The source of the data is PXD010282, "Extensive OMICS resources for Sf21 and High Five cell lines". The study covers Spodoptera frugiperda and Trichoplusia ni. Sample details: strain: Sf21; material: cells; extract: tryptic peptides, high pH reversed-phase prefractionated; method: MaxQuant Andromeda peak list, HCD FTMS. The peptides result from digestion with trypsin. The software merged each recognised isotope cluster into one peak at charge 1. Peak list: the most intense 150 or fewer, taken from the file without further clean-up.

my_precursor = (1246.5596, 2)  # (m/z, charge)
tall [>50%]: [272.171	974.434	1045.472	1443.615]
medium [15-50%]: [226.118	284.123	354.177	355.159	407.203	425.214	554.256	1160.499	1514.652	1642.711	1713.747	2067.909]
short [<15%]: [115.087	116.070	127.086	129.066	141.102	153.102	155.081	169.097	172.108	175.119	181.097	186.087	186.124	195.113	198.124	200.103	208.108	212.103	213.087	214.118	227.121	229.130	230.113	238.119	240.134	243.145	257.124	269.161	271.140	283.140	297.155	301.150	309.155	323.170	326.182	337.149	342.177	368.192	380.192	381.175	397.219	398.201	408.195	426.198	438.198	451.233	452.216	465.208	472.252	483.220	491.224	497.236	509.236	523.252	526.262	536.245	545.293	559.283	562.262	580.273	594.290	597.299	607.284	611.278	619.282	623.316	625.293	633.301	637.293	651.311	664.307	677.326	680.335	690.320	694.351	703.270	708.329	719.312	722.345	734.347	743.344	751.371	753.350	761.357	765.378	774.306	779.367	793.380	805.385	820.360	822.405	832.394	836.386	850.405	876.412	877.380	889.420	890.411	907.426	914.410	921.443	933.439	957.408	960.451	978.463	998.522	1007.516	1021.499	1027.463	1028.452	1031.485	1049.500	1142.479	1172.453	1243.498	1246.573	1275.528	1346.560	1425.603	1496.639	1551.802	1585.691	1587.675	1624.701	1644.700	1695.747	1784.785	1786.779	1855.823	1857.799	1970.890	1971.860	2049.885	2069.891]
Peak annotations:
175.119	y1 +R
272.171	y2 +P
472.252	y4 +AE
559.283	y5 +S
719.312	y6 +C[+57.0215]
820.360	y7 +T
877.380	y8 +G
974.434	y9 +P
1045.472	y10 +A
1160.499	y11 +D
1275.528	y12 +D
1346.560	y13 +A
1443.615	y14 +P
1514.652	y15 +A
1585.691	y16 +A
1642.711	y17 +G
1713.747	y18 +A
1784.785	y19 +A
1855.823	y20 +A
2067.909	y22 +PD
129.066	b2 +AG
200.103	b3 +A
257.124	b4 +G
354.177	b5 +P
425.214	b6 +A
637.293	b8 +PD
708.329	b9 +A
779.367	b10 +A
850.405	b11 +A
907.426	b12 +G
978.463	b13 +A
1049.500	b14 +A
957.408	y9-NH3
1027.463	y10-H2O
1028.452	y10-NH3
1142.479	y11-H2O
1425.603	y14-H2O
1496.639	y15-H2O
1624.701	y17-H2O
1695.747	y18-H2O
2049.885	y22-H2O
407.203	b6-H2O
619.282	b8-H2O
690.320	b9-H2O
761.357	b10-H2O
832.394	b11-H2O
889.420	b12-H2O
960.451	b13-H2O
1031.485	b14-H2O
172.108	a3
229.130	a4
326.182	a5
397.219	a6
680.335	a9
751.371	a10
822.405	a11
1021.499	a14
127.086	internal-GP-CO
141.102	internal-PA-CO
155.081	internal-GP
169.097	internal-PA
186.087	internal-GAG
213.087	internal-PD
214.118	internal-AAA
226.118	internal-AGP
240.134	internal-AAP
271.140	internal-AAAG
283.140	internal-GAGP
284.123	internal-APD
297.155	internal-AGPA
323.170	internal-GPAP
355.159	internal-APDA
381.175	internal-PAPD
426.198	internal-PDAAA
452.216	internal-PAPDA
483.220	internal-PDAAAG
523.252	internal-PAPDAA
227.121	internal-AGP isotope
Hits:
  AGAGPAPDAAAGAAPADDAPGTC[+57.0215]SAEPR | almost certain, 99%
PTMs: carbamidomethylation on C23; Elemental formula: C101H158N32O40S; Error: +0.5 ppm; Cleavages seen: 24 of 27; From protein: SFRICE_000196 (SFRICE_000196, A0A2H1VZH2); Organism: Spodoptera frugiperda; Observed mass: 2491.105 Da; Residues the ladder does not order: A1-G2, P7-D8, A25-E26